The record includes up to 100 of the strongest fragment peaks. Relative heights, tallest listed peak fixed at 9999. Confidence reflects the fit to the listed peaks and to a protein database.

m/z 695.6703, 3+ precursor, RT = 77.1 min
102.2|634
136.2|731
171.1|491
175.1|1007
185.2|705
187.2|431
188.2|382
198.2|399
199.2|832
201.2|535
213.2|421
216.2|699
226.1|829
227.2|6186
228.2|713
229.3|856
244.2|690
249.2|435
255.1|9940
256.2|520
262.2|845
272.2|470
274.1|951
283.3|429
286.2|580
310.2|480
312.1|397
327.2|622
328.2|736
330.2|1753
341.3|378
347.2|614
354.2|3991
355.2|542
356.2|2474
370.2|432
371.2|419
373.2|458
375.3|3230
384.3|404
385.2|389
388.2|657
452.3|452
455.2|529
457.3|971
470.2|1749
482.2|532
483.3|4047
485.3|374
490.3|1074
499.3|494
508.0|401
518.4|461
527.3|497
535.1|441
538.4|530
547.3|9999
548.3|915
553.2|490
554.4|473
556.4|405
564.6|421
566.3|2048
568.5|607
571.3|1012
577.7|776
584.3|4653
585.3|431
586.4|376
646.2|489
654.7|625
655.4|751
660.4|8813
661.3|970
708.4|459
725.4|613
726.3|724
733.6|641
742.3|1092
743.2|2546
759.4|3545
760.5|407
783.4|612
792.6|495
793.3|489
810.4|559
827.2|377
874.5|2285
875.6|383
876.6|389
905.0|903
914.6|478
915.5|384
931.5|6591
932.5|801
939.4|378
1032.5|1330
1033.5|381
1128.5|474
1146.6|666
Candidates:
1. (+26)-VEVETPEENTGDVIGDLSR	0.90
Calculated mass: 2083.9910 Da
Error: -0.9 ppm
Bonds covered: 16 of 18
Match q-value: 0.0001
Fragment assignments: y1 (175.1), a2 (227.2), y2-H2O (244.2), b2 (255.1), y2 (262.2), y5²⁺ (274.1), b3 (354.2), b3+i (355.2), y3 (375.3), y9-H2O²⁺ (457.3), b8²⁺ (470.2), b4 (483.3), y4 (490.3), y5 (547.3), y5+i (548.3), b5-H2O (566.3), b5 (584.3), b5+i (585.3), y6 (660.4), y6+i (661.3), y14-H2O²⁺ or y7-NH3 (742.3), y7 (759.4), y7+i (760.5), b7 (810.4), y8 (874.5), y8+i (875.6), y9 (931.5), y9+i (932.5), b8 (939.4), y10 (1032.5), y10+i (1033.5), y11 (1146.6)

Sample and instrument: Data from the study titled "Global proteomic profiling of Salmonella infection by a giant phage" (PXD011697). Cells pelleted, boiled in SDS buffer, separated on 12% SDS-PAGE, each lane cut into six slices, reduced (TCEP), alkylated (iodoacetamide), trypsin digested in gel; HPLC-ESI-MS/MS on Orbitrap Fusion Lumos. Recorded for this sample: organism: Salmonella enterica serovar Typhimurium; material: cells; medium: M9CA medium with glucose. Proteins were proteolysed with trypsin. The measurements were made on Orbitrap Fusion Lumos. Expect fragment mass errors of up to 0.5 m/z.